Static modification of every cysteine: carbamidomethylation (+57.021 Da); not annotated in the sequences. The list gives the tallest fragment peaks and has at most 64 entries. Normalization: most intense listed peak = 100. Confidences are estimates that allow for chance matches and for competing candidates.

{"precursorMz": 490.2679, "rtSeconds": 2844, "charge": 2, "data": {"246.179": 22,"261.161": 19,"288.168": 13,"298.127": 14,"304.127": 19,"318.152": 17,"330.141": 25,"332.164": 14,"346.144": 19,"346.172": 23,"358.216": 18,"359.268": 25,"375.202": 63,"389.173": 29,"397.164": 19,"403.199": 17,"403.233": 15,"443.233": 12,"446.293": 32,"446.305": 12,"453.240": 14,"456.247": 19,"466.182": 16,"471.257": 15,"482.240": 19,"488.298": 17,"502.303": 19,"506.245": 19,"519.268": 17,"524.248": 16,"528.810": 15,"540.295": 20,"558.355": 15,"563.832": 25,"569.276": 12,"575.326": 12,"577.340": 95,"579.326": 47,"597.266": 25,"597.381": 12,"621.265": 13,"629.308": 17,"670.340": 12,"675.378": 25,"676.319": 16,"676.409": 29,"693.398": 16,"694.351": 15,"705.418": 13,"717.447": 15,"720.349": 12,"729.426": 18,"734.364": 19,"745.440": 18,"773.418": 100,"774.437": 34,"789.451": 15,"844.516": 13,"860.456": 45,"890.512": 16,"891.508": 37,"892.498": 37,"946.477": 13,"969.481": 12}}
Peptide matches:
#1 SFS[Dehydrated]VMSLVK, 85%
Mods: dehydration on S3
Elemental formula: C45H74N10O12S
Share of listed intensity explained: 29%
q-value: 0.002
Neutral mass: 978.521 Da
Residues whose order the peaks leave open: V8-K9
Ions assigned: y2 = 246.179; b3 = 304.127; int VMS = 318.152; int MSL = 332.164; y3 = 359.268; a4 = 375.202; b4 = 403.199; y4 = 446.293; y5 = 577.340; b6 = 621.265; y6 = 676.409; b7 = 734.364; y7 = 745.440; y8 = 892.498

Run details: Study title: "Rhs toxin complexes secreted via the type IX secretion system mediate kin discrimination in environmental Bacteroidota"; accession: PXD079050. The origin of the sample is Chryseobacterium nematophagum. The sample: material: culture supernatant (secreted proteins); genotype: wild type; time: overnight culture; extract: TCA precipitation. Cleaved with trypsin. Mass spectrometer used: timsTOF HT.